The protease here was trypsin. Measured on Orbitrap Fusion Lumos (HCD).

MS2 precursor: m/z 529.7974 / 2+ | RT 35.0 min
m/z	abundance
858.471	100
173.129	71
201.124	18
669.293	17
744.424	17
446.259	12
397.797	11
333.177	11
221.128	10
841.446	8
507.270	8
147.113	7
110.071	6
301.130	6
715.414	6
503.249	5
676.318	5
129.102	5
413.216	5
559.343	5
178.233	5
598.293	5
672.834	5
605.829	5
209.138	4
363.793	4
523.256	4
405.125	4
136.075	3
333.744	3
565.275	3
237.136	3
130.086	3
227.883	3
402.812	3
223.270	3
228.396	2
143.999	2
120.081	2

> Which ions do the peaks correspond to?
129.102 y1-H2O, 130.086 y1-NH3, 147.113 y1, 173.129 a2, 201.124 b2, 333.177 y3, 413.216 int. NGQI, 446.259 y4, 559.343 y5, 744.424 y7, 841.446 y8-NH3, 858.471 y8

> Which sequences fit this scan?
TVNGQIIGEK
Reliability: firm, 99%